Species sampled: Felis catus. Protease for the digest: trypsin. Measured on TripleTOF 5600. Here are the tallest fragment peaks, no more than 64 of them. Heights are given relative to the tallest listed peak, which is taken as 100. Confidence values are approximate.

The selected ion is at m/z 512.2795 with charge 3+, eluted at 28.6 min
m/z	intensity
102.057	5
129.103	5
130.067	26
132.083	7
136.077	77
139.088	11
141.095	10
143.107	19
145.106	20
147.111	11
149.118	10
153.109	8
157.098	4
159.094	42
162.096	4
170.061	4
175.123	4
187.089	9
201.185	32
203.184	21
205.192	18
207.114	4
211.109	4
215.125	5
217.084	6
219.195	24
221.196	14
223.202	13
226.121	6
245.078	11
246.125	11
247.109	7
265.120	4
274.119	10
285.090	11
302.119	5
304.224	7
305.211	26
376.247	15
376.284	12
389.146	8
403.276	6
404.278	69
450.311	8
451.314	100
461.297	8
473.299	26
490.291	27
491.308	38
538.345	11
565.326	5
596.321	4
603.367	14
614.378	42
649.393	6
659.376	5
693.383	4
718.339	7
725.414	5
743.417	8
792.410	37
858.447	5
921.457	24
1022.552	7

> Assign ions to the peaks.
{"y1+": 451.314, "immonium Y": 136.077, "b1+": 404.278, "y2+": 614.378, "immonium W": 159.094, "b2+": 491.308, "b4+": 792.410, "b2-H2O+": 473.299, "whole tag": 305.211, "b5+": 921.457, "a1+": 376.284, "y3+": 743.417, "int SWD": 389.146, "a3+": 649.393, "b3-H2O+": 659.376, "y3-H2O+": 725.414, "y4+": 858.447}

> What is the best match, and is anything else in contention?
[iTRAQ8plex]-VSWDEYK[iTRAQ8plex], probability 0.99

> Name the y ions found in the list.
y1, y2, y3 and y4.

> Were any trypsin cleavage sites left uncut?
None.